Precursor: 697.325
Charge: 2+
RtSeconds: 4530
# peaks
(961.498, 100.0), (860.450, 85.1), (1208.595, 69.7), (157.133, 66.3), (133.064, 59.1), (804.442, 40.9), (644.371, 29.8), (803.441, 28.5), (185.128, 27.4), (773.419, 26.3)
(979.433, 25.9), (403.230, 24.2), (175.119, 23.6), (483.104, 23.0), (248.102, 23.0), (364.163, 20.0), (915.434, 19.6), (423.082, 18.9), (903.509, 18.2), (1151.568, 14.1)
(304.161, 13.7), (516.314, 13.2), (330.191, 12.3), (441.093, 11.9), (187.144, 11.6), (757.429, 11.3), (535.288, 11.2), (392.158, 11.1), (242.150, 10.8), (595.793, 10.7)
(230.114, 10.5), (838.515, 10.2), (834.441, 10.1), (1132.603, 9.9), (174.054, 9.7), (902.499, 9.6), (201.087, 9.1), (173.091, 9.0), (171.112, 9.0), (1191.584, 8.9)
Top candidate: AETLGDDIAWM(+15.99)R 90%
Modifications: oxidation on M11
Chemical formula: C59H92N16O21S
Intensity explained: 9%
Backbone bonds with an ion: 3 of 11
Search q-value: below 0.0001
Protein match: Phosphoenolpyruvate carboxykinase [GTP] (pckG, P9WIH3)
Protein positions: 290-301
Taxon: Mycobacterium tuberculosis
Matched peaks:
- 173.091: a2+
- 175.119: y1+
- 201.087: b2+
- 915.434: y8-CH4SO+
- 979.433: y8+

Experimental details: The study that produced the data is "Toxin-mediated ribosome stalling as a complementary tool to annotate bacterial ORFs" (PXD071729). Sample from Mycobacterium tuberculosis H37Rv. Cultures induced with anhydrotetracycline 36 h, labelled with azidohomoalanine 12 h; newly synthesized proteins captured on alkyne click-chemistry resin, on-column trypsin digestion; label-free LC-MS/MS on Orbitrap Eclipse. Protease for the digest: trypsin. MS used: Orbitrap Eclipse.